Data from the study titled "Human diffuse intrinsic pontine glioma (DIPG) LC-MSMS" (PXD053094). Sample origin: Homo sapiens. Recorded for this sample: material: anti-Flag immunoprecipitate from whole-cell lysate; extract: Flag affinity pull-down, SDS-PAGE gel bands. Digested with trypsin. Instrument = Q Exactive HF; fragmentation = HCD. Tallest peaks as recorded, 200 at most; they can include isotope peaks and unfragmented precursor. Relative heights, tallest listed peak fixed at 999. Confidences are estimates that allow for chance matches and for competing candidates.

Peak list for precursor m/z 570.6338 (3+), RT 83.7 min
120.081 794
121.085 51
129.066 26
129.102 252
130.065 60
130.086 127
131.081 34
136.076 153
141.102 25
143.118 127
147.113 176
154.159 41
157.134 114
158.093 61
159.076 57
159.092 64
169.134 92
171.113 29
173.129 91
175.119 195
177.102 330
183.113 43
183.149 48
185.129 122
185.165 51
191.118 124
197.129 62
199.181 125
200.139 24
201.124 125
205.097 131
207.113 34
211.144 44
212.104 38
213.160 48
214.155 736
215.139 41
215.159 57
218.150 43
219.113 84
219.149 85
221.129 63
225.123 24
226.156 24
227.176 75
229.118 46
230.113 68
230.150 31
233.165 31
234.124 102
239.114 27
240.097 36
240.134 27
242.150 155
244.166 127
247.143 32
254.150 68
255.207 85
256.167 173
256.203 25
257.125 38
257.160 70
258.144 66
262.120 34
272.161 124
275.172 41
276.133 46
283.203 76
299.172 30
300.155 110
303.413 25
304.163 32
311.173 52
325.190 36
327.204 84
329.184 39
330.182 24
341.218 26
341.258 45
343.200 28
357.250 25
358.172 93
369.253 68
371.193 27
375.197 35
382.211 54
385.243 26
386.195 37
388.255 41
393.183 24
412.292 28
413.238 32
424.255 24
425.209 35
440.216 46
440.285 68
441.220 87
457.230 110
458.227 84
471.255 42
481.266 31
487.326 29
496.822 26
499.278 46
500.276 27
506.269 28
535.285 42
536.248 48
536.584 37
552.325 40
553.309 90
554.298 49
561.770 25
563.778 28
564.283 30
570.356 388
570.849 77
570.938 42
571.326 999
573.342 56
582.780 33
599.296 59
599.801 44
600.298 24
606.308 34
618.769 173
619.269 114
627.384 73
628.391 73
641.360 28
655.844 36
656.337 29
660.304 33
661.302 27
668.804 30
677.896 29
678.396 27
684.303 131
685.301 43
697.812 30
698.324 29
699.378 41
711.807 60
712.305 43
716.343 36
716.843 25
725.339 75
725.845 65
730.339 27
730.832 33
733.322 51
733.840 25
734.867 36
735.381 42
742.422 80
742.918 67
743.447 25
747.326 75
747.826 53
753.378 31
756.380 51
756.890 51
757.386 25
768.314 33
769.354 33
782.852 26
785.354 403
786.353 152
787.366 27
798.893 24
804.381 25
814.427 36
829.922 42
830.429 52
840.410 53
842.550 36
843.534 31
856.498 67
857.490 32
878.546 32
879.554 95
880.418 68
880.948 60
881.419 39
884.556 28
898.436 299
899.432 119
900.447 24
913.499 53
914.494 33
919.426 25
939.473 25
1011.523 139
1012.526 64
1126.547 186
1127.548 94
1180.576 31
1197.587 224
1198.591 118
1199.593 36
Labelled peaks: b1 129.066, y1-NH3 158.093, y1 175.119, a2 214.155, a2 iso1 215.159, b2 242.150, internal LSA-H2O 254.150, internal AIA 256.167, internal LSA 272.161, internal IAD 300.155, y2 304.163, b3-H2O 311.173, b3 329.184, internal SAIA 343.200, internal AIAD 371.193, b4-H2O 382.211, internal LSAI 385.243, y6 2+ 393.183, internal IADL 413.238, y3 441.220, internal LTNE 458.227, y8 2+ 506.269, y9 2+ 563.778, y9 2+ iso1 564.283, y10 2+ 599.296, y10 2+ iso1 599.801, y10 2+ iso2 600.298, y11 2+ 655.844, y5 684.303, y5 iso1 685.301, y13 2+ 734.867, y6 785.354, y6 iso1 786.353, y7 898.436, y7 iso1 899.432, y8 1011.523, y8 iso1 1012.526, y9 1126.547, y9 iso1 1127.548, y10 1197.587, y10 iso1 1198.591, y10 iso2 1199.593
Top hit: (cam)-ALSAIADLLTNEHER
Certainty: 0.65
Next best: anything else, probability 0.35